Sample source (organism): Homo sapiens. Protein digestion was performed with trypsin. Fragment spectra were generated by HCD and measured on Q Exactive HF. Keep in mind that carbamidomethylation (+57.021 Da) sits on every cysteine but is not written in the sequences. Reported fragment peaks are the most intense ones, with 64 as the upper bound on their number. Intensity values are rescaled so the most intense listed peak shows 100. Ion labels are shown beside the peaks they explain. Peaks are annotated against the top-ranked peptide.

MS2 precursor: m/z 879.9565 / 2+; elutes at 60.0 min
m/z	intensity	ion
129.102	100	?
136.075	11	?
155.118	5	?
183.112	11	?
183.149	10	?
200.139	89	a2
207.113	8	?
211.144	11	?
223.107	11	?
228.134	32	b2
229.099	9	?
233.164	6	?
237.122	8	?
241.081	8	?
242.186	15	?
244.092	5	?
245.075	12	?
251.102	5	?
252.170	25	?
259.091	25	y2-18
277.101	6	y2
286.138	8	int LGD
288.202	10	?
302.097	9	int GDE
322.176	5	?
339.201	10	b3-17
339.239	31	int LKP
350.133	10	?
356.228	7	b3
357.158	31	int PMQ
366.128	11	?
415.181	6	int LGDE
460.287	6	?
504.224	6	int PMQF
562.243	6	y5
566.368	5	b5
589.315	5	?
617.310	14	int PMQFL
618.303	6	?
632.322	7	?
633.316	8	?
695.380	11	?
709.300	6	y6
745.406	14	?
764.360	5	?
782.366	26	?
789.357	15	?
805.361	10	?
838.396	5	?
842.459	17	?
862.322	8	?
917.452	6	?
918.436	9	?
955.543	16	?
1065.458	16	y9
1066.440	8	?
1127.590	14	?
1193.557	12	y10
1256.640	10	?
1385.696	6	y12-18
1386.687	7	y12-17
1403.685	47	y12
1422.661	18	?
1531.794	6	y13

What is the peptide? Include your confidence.
NLKPIKPMQFLGDEE - 0.99

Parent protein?
Probable phosphoglycerate mutase 4 (PGAM4, Q8N0Y7), residues 223 to 237 (shared; other genes: 1).

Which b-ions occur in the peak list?
b2, b3 and b5.

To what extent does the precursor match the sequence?
From the calculated m/z, 879.9584, an error of -2.1 ppm follows.

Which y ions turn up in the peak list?
y2, y5, y6, y9, y10, y12 and y13.